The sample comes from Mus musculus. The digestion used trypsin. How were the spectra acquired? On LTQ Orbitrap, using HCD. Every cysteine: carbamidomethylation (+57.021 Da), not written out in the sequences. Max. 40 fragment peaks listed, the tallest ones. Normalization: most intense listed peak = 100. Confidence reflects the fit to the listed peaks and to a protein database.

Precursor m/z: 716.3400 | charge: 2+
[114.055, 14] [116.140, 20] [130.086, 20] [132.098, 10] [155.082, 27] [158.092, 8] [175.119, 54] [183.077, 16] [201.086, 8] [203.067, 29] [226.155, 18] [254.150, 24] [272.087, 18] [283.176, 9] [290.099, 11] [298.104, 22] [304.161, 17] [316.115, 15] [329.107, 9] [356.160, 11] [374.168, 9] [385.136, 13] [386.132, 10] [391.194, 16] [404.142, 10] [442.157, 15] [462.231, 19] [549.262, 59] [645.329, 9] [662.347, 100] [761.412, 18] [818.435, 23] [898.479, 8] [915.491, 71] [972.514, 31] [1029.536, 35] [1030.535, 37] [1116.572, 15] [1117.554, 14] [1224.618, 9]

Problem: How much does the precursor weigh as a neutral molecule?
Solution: Result 1430.665 Da; calc: (m/z − 1.00728) × 2.

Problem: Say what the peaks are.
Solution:
662.347,y6
915.491,y9
549.262,y5
175.119,y1
1030.535,y11 13C
1029.536,y11
972.514,y10
203.067,int. SD
155.082,int. GP
254.150,int. PGV
818.435,y8
298.104,b3-H2O
462.231,y4
761.412,y7
272.087,int. SDS-H2O
304.161,y2
391.194,y3
183.077,b2-H2O
316.115,b3
442.157,b5-H2O
1116.572,y12
114.055,b1
385.136,b4-H2O
290.099,int. SDS
374.168,y3-NH3
201.086,b2
158.092,y1-NH3

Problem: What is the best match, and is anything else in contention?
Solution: [Acetyl]-ASDSGGPGVLSASER
P(correct): 0.99

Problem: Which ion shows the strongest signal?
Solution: m/z 662.347 is assigned as y6, that is, the last 6 residues (LSASER), charge 1+.

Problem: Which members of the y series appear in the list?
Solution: y1, y2, y3, y4, y5, y6, y7, y8, y9, y10, y11 and y12.